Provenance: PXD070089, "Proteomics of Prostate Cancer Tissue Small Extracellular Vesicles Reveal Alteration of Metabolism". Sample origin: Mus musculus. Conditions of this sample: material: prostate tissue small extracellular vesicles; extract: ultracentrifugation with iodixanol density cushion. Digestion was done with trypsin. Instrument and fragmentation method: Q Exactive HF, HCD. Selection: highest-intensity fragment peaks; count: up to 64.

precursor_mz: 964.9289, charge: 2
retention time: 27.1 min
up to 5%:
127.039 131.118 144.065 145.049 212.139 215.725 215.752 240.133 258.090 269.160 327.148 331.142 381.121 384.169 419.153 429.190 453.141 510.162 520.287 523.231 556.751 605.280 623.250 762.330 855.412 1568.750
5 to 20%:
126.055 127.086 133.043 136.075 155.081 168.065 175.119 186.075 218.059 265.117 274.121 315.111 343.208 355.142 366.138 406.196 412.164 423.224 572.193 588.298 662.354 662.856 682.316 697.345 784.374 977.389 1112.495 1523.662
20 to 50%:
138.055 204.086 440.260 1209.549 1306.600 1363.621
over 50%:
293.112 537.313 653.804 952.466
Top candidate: YELC(+57.02)GPPC(+57.02)PASC(+57.02)PPPAR, 0.99
Mods: carbamidomethylation on C4, carbamidomethylation on C8 and carbamidomethylation on C12; Formula: C82H125N23O25S3; Calculated monoisotopic mass: 1927.8379 Da; Intensity explained: 76%; Bonds covered: 14 of 16; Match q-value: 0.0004; Precursor neutral mass: 1927.843 Da; Peptide ends: one end was not made by the enzyme
Ion assignments: y12++ at 653.80 | y5 at 537.31 | b2 at 293.11 | y9 at 952.47 | y13 at 1363.62 | y12 at 1306.60 | y11 at 1209.55 | y4 at 440.26 | b3 at 406.20 | y1 at 175.12 | a2 at 265.12 | immonium Y at 136.08 | y6 at 697.35 | y7 at 784.37 | PPC(+57.02) internal at 355.14 | y3 at 343.21 | y13++ at 682.32 | y14 at 1523.66 | C(+57.02)GPP internal at 412.16 | immonium C(cam) at 133.04 | y10 at 1112.50 | GP-CO internal at 127.09 | GP internal at 155.08 | C(+57.02)GP internal at 315.11 | LC(+57.02) internal at 274.12 | b8 at 977.39 | C(+57.02)G internal at 218.06 | PPC(+57.02)PA internal at 523.23 | y5-NH3 at 520.29 | PC(+57.02) internal at 258.09 | y11++ at 605.28 | y8 at 855.41 | LC(+57.02)G internal at 331.14 | y14++ at 762.33 | b5 at 623.25 | y10++ at 556.75